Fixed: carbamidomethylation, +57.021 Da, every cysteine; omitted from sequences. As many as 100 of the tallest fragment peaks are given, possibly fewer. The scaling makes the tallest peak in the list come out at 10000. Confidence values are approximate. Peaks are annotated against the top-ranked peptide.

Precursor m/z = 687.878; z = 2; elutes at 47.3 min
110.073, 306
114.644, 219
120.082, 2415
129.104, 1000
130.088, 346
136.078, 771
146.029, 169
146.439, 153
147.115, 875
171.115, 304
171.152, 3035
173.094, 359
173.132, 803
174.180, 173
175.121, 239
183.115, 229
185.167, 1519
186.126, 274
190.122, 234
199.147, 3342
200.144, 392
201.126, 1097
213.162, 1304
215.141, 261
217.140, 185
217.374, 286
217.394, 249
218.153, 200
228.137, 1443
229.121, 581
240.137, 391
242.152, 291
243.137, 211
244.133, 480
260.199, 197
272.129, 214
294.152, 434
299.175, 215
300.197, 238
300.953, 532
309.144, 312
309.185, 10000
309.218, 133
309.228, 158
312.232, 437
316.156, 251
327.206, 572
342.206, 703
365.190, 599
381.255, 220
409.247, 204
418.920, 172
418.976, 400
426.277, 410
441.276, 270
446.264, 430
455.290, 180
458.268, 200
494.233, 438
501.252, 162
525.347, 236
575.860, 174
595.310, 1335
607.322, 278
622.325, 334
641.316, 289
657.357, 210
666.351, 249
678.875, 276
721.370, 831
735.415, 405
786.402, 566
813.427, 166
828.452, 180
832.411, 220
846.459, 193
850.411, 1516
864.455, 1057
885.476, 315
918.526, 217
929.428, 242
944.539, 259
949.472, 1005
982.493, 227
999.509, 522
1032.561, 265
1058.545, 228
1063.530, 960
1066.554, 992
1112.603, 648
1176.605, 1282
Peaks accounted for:
  199.147 b2
  171.152 a2
  850.411 y7
  1176.605 y10
  949.472 y8
  129.104 y1-H2O
  1063.530 y9
  147.115 y1
  721.370 y6
  1112.603 y10-CH4SO
  365.190 y3
  327.206 VLN internal
  494.233 y4
  312.232 b3
  294.152 y2
  426.277 b4
  130.088 y1-NH3
  885.476 y8-CH4SO
  607.322 y5
  678.875 precursor-H2O(2+)
  525.347 b5
  409.247 b4-NH3
Match: VVLNVENLEAM(+15.99)K
Assignment confidence: very high
Monoisotopic mass: 1373.7225 Da; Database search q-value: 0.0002; Taxon: Carnobacterium maltaromaticum; Stretches of unproven order: none

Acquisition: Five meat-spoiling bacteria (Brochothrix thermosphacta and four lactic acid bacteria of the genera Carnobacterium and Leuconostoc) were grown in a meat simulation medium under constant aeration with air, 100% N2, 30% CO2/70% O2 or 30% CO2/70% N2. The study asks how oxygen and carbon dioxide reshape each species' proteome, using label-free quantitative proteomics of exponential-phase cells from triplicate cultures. The protease here was trypsin. The measurements used Q Exactive HF-X as the mass spectrometer and HCD for fragmentation.